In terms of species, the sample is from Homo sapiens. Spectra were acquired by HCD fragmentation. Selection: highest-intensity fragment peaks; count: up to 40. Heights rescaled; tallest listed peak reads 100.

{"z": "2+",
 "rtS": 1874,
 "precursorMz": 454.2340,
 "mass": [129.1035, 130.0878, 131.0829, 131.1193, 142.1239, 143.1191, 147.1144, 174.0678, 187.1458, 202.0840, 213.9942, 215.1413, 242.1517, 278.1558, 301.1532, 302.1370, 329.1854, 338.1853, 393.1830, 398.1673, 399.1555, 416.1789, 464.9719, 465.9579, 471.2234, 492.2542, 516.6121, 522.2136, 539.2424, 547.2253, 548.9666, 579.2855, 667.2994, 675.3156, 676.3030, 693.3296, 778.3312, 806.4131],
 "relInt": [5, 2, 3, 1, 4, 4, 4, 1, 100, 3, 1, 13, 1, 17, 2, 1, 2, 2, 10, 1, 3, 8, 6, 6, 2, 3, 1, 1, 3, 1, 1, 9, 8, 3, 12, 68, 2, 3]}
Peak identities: 187.1458 = a2 | 693.3296 = y6 | 278.1558 = y2 | 215.1413 = b2 | 676.3030 = y6-NH3 | 393.1830 = y3 | 579.2855 = y5 | 416.1789 = internal-NSVD | 129.1035 = y1-H2O | 147.1144 = y1 | 492.2542 = y4 | 202.0840 = internal-NS | 675.3156 = y6-H2O | 806.4131 = y7 | 301.1532 = internal-NSV | 130.0878 = y1-NH3 | 329.1854 = b3 | 302.1370 = internal-SVD
Top candidate: TINSVDMK
Assignment confidence: 0.99
Mods: none
Elemental formula: C37H66N10O14S
Error: +5.9 ppm
Matched intensity: 83%
Source protein: Platelet endothelial cell adhesion molecule (PECAM1, P16284)
Organism: Homo sapiens